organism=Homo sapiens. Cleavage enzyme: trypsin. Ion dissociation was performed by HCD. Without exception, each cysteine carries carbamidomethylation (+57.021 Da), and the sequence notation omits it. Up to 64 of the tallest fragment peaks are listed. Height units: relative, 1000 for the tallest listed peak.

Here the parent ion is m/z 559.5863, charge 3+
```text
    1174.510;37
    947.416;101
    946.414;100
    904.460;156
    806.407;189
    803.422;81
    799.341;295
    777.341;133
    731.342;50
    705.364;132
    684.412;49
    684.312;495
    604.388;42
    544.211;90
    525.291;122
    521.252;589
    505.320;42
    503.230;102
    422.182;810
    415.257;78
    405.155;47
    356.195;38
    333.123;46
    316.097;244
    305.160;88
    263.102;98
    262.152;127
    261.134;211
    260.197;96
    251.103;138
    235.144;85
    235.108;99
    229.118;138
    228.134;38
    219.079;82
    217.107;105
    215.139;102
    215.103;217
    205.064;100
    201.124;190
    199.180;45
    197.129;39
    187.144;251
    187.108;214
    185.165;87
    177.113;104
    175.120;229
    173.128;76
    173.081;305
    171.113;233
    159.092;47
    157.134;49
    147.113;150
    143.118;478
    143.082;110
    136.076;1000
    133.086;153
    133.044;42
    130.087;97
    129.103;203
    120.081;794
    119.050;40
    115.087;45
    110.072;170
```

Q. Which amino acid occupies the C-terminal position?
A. Arginine (R).

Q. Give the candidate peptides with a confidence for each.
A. AVQGM[+15.9949]LDFDYVCSR
P(correct): 99%

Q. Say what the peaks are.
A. {"136.076": "imm. Y", "422.182": "y3", "120.081": "imm. F", "521.252": "y4", "684.312": "y5", "143.118": "a2", "799.341": "y6", "171.113": "b2", "175.120": "y1", "201.124": "int(LD-CO)", "229.118": "int(LD)", "262.152": "y2", "503.230": "b5", "947.416": "y7 13C", "946.414": "y7", "205.064": "int(GM[+15.9949])", "235.108": "int(DF-CO)", "263.102": "int(DF)", "731.342": "b7", "405.155": "y3-NH3", "333.123": "int(QGM[+15.9949])", "133.044": "imm. C(cam)", "228.134": "int(VQ)", "356.195": "b4"}